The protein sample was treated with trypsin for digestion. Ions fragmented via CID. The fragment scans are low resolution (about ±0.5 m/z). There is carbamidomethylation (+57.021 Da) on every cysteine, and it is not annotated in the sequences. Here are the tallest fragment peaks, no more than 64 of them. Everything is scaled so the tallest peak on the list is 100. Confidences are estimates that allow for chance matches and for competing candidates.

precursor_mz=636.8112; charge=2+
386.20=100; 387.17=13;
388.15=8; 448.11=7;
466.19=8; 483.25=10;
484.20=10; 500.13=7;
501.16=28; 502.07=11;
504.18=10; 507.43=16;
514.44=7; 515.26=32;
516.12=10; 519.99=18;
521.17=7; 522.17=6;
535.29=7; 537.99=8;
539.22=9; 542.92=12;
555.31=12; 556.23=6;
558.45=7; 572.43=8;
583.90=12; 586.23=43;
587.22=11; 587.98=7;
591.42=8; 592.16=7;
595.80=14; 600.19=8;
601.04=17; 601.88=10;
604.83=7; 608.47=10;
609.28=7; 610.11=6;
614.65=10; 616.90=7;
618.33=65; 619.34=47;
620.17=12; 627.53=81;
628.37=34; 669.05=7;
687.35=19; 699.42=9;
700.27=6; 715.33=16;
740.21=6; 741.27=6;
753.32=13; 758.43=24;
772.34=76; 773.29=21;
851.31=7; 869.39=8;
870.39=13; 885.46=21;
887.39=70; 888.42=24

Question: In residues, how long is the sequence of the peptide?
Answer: The peptide is 13 residues long.

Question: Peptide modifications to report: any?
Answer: No modification to report.

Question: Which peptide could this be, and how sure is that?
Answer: STAQLGEAEPGGR
Certainty: very high, 99%
Close rivals: -

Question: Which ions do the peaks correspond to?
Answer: 386.20 = y_4, 627.53 = precursor-H2O++, 772.34 = y_8, 887.39 = b_9, 586.23 = y_6, 515.26 = y_5, 501.16 = b_5, 758.43 = b_8, 888.42 = b_9 iso1, 885.46 = y_9, 773.29 = y_8 iso1, 687.35 = b_7, 507.43 = y_10++, 715.33 = y_7, 387.17 = y_4 iso1, 870.39 = b_9-NH3, 542.92 = y_11++, 502.07 = b_5 iso1, 587.22 = y_6 iso1, 516.12 = y_5 iso1, 484.20 = b_5-NH3, 483.25 = b_5-H2O, 388.15 = b_4, 869.39 = b_9-H2O, 741.27 = b_8-NH3

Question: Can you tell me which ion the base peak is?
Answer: Assignment for m/z 386.20: y_4, i.e. the last 4 residues (PGGR), charge 1+.

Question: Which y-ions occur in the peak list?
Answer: y4, y5, y6, y7, y8, y9, y10 and y11.